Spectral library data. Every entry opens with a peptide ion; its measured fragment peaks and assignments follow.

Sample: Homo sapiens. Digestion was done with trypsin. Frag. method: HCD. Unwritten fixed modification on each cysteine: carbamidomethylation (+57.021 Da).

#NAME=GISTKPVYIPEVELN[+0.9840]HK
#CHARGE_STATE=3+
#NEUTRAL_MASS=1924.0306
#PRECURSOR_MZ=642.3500
   ProductMz    intensity        label
     110.072         0.06       imm. H
     120.081         0.15
     129.103         0.23       y1-H2O
     130.086         0.05       y1-NH3
     136.076         0.23       imm. Y
     143.118         0.16           a2
     147.113         0.08           y1
     171.113         0.07           b2
     185.055         0.06
     197.129         0.07
     199.108         0.07
     199.181         0.05
     202.082         0.10
     212.067         0.07
     213.051         0.08
     227.103         0.17
     230.077         0.97
     233.128         0.05
     266.161         0.07       y2-H2O
     284.172         0.29           y2
     315.167         0.06
     326.171         0.06      int PEV
     360.193         0.06      int PVY
     399.199         0.09           y3
     471.732         0.17
     474.744         0.06    y8-H2O 2+
     483.749         0.19        y8 2+
     682.339         0.12
     683.312         0.12
     683.414         0.06           b7
     740.391         0.08           y6
     820.375         0.06
     828.465         0.05       b8-H2O
     845.404         0.10
     846.473         0.36           b8
     869.439         0.05           y7
     942.457         1.00
     948.479         0.08       y8-H2O
     959.564         0.15           b9
     966.490         0.31           y8
//
Match confidence: 99%

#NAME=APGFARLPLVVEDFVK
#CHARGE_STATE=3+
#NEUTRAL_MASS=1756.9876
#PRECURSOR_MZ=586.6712
   ProductMz    intensity        label
     120.081         0.38       imm. F
     129.102         0.21       y1-H2O
     130.086         0.19       y1-NH3
     136.076         0.12
     141.102         0.28           a2
     147.113         0.27           y1
     155.082         0.12       int PG
     169.097         0.16           b2
     211.144         0.07       int LP
     246.181         0.15           y2
     321.690         0.11
     344.145         0.14      int VED
     370.215         0.13
     393.249         0.20           y3
     412.761         0.22
     426.758         0.19
     462.293         0.07
     476.293         0.17
     508.277         0.14           y4
     562.991         0.47       y15 3+
     637.318         0.26           y5
     642.370         0.09   int PGFARL
     647.859         0.13
     648.362         0.16
     693.413         0.16       y12 2+
     736.387         0.38           y6
     743.430         0.10
     755.451         0.11
     766.947         0.21       y13 2+
     767.445         0.27  y13 2+ iso1
     795.456         1.00       y14 2+
     835.457         0.30           y7
     843.980         0.14       y15 2+
     844.482         0.18  y15 2+ iso1
     852.505         0.20
     854.523         0.18
     923.546         0.13           b9
     951.581         0.17
     953.591         0.09
    1197.664         0.21
//
Match confidence: 99%